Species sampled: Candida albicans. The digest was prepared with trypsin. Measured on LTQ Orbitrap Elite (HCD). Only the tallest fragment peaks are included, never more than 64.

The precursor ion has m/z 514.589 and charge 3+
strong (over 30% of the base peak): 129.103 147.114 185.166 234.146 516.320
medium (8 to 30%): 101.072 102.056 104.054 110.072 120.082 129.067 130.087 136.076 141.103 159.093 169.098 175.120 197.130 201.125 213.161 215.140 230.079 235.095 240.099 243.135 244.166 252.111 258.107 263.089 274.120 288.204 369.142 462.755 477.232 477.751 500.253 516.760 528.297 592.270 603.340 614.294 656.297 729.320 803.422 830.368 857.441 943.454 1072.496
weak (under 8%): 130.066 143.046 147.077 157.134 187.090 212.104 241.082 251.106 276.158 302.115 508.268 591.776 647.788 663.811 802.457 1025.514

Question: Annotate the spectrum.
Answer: {"y1 +K": 147.114, "y2 +S": 234.146, "y4 +NE": 477.232, "y5 +H": 614.294, "y6 +D": 729.320, "y7 +T": 830.368, "y8 +I": 943.454, "y9 +E": 1072.496, "b2 +VL": 213.161, "y1-H2O": 129.103, "y1-NH3": 130.087, "y10-H2O++": 591.776, "y10-NH3++": 592.270, "y11-H2O++": 656.297, "a2": 185.166, "imm(Q)": 101.072, "imm(E)": 102.056, "imm(H)": 110.072}

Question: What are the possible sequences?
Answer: VLEQEITDHNESK
Confidence: secure, 99%

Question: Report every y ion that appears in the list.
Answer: y1, y2, y4, y5, y6, y7, y8 and y9.

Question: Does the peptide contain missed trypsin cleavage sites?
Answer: No.